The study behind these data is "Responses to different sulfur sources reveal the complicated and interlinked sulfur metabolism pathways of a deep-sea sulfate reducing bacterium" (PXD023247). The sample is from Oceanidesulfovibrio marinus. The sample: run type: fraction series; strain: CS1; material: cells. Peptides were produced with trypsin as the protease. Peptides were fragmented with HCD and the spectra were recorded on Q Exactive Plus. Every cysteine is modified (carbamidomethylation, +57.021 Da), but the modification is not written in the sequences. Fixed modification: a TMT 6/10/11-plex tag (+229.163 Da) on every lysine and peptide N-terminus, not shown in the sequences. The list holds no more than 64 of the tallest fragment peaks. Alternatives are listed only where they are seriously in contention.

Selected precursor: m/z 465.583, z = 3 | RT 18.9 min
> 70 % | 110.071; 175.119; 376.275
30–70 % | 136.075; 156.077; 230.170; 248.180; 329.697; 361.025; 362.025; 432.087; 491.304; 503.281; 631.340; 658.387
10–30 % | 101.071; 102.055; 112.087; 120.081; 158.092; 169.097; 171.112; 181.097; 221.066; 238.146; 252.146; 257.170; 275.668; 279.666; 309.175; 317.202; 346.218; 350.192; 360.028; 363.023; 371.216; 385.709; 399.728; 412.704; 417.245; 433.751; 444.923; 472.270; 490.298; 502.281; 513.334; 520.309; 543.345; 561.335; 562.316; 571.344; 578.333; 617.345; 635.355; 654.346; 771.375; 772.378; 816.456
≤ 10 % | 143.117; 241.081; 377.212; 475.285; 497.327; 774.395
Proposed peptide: SWQEGSDK (prob. 99%)
Elemental formula: C55[13C]8H97N13[15N]2O20 | Precursor neutral mass: 1393.727 Da
Assigned peaks: y1+ at 376.275 | cleaved tag at 230.170 | y2+ at 491.304 | b2+ at 503.281 | b3+ at 631.340 | y4+ at 635.355 | E immonium at 102.055 | y3+ at 578.333 | b1+ at 317.202 | y4-H2O++ at 309.175 | y4-H2O+ at 617.345 | Q immonium at 101.071 | a2+ at 475.285